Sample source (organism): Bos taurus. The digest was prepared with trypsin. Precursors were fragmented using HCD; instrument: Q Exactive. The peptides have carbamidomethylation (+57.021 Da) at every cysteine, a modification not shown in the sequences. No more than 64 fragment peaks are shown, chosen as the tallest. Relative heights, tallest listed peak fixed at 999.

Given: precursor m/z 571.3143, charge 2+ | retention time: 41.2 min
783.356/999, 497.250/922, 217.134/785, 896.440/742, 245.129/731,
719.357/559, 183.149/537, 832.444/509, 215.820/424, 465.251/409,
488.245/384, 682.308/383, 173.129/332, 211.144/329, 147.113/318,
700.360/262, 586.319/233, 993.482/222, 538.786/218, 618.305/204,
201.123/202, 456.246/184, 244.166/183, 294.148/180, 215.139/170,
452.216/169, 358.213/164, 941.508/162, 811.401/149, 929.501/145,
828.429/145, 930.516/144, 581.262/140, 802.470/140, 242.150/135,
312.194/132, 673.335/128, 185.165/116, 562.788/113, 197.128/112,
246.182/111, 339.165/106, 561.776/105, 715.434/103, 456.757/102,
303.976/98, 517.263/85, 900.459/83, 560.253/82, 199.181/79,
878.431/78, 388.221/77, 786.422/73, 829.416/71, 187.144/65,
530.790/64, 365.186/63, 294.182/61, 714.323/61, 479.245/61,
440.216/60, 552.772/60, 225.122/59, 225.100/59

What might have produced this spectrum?
SLLQNPQDVK - 0.99

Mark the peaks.
147.113 y1; 173.129 a2; 201.123 b2; 246.182 y2; 586.319 y5; 700.360 y6; 811.401 y7-17; 828.429 y7; 878.431 b8-18; 896.440 b8; 941.508 y8

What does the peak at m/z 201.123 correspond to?
m/z 201.123 is b2: the first 2 residues (SL), charge 1+.

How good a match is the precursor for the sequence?
Error +0.1 ppm vs. calculated m/z 571.3142.

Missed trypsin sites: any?
No missed sites.

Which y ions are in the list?
y1, y2, y5, y6, y7 and y8.